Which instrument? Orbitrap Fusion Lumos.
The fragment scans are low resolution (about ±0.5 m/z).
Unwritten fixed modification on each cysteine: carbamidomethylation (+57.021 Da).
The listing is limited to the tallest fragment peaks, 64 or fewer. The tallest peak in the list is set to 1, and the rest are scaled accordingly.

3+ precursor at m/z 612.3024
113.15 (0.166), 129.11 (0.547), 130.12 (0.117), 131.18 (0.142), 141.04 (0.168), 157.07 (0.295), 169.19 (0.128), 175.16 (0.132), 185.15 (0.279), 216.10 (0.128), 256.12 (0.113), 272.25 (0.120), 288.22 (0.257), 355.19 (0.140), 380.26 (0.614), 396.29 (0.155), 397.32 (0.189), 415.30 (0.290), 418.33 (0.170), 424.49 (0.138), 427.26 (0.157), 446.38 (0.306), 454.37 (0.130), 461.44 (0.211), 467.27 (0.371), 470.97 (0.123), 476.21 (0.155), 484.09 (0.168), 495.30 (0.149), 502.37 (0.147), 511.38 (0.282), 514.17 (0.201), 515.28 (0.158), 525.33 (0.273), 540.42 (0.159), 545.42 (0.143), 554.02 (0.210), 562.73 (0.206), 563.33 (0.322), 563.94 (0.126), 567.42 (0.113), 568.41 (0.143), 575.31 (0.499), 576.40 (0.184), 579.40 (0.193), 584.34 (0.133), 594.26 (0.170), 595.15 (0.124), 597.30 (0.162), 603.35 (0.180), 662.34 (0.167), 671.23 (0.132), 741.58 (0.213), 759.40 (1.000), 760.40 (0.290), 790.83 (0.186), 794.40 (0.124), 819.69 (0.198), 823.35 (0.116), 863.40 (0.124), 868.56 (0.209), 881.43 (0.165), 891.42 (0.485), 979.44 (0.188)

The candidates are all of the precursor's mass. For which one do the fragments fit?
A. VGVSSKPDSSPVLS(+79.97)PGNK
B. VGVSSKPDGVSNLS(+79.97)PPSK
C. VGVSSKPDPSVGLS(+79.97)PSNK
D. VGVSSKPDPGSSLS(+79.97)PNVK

Candidate A.

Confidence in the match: probable
Peak annotations:
759.40 → b15++
129.11 → a2+ or y1-H2O+
891.42 → y8+
446.38 → y8++
157.07 → b2+
415.30 → y4+
741.58 → y15-H3PO4++
868.56 → y17++
790.83 → y15++ or y16-H3PO4++
597.30 → y6-H3PO4+
131.18 → y2++
794.40 → y7+
256.12 → b3+